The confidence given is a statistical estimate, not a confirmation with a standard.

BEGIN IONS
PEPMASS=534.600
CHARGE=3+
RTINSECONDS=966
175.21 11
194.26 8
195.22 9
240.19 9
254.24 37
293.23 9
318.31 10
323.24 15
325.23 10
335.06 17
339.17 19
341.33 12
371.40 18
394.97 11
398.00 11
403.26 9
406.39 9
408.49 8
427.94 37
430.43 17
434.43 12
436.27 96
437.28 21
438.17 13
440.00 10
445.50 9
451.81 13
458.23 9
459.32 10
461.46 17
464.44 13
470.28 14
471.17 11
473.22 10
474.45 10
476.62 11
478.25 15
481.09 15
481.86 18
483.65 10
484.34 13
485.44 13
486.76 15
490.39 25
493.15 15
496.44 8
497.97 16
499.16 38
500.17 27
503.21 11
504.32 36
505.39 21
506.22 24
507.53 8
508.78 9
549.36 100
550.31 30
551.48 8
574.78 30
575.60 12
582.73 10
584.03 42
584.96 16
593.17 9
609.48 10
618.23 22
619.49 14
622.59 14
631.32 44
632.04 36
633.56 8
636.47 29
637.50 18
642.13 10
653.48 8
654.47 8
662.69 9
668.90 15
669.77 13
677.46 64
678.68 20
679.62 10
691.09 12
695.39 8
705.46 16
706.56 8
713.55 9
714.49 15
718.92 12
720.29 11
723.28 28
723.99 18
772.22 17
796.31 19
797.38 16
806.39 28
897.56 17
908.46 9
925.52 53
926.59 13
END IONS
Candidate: RPSPPTC[+57.0215]EKITC[+57.0215]R
Assignment confidence: 99%
Modifications: carbamidomethylation on C7 and carbamidomethylation on C12
Chemical formula: C65H112N22O21S2
Backbone bonds with an ion: 8 of 12
Protein: C4b-binding protein alpha chain (C4BPA, P04003)
Protein's organism: Homo sapiens
Precursor neutral mass: 1600.778 Da
Order not fixed by the main ion series: R1-P2, P4-T6, T11-C12
What each peak is: 175.21 is y_1+, 254.24 is b_2+, 323.24 is b_3-H2O+ or y_7+++, 341.33 is b_3+, 436.27 is y_3+, 437.28 is y_3+ isotope, 549.36 is y_4+, 550.31 is y_4+ isotope, 584.03 is b_10++, 631.32 is y_10++, 636.47 is b_6+, 677.46 is y_5+, 714.49 is b_12++ or y_12-H2O++, 806.39 is y_6+, 925.52 is b_8+, 926.59 is b_8+ isotope

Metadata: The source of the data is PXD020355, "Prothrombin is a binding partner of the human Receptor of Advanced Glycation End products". Sample source (organism): Homo sapiens. Experimental condition: material: plasma; extract: pull-down eluate, SDS-PAGE gel band, trypsin and chymotrypsin in-gel digest; fraction: gel spot 36. The peptides result from digestion with trypsin. Fragment spectra were generated by CID and measured on LTQ Orbitrap. Fragment tolerance: 0.5 m/z.